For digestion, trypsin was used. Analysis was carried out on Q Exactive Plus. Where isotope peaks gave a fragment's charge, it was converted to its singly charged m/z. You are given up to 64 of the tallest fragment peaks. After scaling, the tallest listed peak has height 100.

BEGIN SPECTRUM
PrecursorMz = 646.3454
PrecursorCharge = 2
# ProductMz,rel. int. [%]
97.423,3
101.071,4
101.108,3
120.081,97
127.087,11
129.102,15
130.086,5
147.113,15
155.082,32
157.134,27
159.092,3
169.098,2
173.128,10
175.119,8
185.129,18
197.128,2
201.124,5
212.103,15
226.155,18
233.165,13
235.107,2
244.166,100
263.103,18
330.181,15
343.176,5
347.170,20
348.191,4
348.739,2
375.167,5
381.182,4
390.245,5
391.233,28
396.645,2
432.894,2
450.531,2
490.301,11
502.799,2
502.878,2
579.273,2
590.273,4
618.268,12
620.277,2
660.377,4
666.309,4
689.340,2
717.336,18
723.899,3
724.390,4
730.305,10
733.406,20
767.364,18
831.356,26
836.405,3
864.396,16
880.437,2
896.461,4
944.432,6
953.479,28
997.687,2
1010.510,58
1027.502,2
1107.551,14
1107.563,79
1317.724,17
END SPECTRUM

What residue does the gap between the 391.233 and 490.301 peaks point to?
The residue mass of valine (V) is 99.068, which matches the gap of 99.068.

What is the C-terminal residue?
Residue: lysine (K).

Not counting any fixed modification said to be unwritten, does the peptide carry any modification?
Modifications to report: none.

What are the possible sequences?
LAPGGYGWVFPK
Match confidence: 0.99

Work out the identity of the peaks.
101.108 imm. K | 120.081 imm. F | 127.087 PG-CO internal | 129.102 y(1)-H2O | 130.086 y(1)-NH3 | 147.113 y(1) | 155.082 PG internal | 157.134 a(2) | 159.092 imm. W | 169.098 AP internal | 185.129 b(2) | 212.103 PGG internal | 226.155 y(2)-H2O | 244.166 y(2) | 343.176 GWV internal | 375.167 PGGY internal | 391.233 y(3) | 490.301 y(4) | 618.268 PGGYGW internal | 733.406 y(6) | 896.461 y(7) | 953.479 y(8) | 1010.510 y(9) | 1107.563 y(10)

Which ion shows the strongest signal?
The annotation at m/z 244.166 is y(2), which stands for the last 2 residues (PK), charge 1+.

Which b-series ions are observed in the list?
b2.

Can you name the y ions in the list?
y1, y2, y3, y4, y6, y7, y8, y9 and y10.